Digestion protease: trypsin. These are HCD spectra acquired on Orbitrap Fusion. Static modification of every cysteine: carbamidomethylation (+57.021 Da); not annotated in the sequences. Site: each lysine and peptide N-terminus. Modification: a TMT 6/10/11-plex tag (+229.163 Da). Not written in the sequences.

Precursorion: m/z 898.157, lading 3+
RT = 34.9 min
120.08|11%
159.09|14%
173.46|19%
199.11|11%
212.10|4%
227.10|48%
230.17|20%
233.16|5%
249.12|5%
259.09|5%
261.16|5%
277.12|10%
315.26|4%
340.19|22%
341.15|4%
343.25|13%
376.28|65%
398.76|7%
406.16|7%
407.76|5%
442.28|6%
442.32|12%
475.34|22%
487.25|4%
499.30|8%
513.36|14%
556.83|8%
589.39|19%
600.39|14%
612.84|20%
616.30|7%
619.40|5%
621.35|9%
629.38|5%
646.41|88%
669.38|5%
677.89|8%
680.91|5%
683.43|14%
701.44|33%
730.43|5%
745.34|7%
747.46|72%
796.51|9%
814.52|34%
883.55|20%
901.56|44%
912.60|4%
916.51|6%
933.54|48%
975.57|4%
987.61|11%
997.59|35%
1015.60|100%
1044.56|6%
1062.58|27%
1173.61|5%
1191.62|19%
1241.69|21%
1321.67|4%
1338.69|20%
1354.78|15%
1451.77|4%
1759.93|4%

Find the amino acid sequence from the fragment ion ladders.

Precursor record: m/z 898.157 | charge 3+ | neutral mass 2691.449 Da.

y series, C-terminal residue first, counted from water plus a proton (19.018):
y1 376.28: +357.26 = K(+229.16)
y2 475.34: +99.06 = V
y3 589.39: +114.05 = N
y4 646.41: +57.02 = G
y5 747.46: +101.05 = T
y6 933.54: +186.08 = W
y7 1062.58: +129.04 = E
y8 1191.62: +129.04 = E
y9 1338.69: +147.07 = F
y10 1451.77: +113.08 = L/I
Last y ion to whole peptide (MH+): 1240.69 = unidentified residues

Series: b; read from: N-terminus; start: a proton (1.007):
b1 343.25: +342.24 = L/I with the terminal +229.16
b2 442.32: +99.07 = V
b3 513.36: +71.04 = A
b4 600.39: +87.03 = S
b5 701.44: +101.05 = T
b6 814.52: +113.08 = L/I
b7 901.56: +87.04 = S
b8 1015.60: +114.04 = N
b10 1241.69: +226.09 = a gap, perhaps E + P
b11 1354.78: +113.09 = L/I
b? 1759.93: +405.15 = unidentified residues

From these steps alone: LVASTLSN[226.09 Da]LFEEWTGNVK. I and L are not distinguished.

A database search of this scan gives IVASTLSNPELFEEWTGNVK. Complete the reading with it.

PE accounts for the 226.09 gap (calc. 226.095).
Calculated mass 2691.453 Da; observed 2691.449 Da.

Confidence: 99%
Marked peaks: y1 (376.28); y2 (475.34); y3 (589.39); y4 (646.41); y5 (747.46); y6 (933.54); y7 (1062.58); y8 (1191.62); y9 (1338.69); y10 (1451.77); b1 (343.25); b2 (442.32); b3 (513.36); b4 (600.39); b5 (701.44); b6 (814.52); b7 (901.56); b8 (1015.60); b10 (1241.69); b11 (1354.78); b14 (1759.93); y4-NH3 (629.38); y5-NH3 (730.43); y6-NH3 (916.51); y7-H2O (1044.56); y8-H2O (1173.61); y9-NH3 (1321.67); b5-H2O (683.43); b6-H2O (796.51); b7-H2O (883.55); b8-H2O (997.59); a1 (315.26); a8 (987.61); int(PE-CO) (199.11); int(NP) (212.10); int(PE) (227.10); int(LF-CO) (233.16); int(FE-CO) (249.12); int(EE) (259.09); int(LF) (261.16); int(FE) (277.12); int(PEL) (340.19); int(NPE) (341.15); int(FEE) (406.16); int(PELF) (487.25); int(PELFE) (616.30); int(PELFEE) (745.34); imm(F) (120.08); imm(W) (159.09); whole tag (230.17)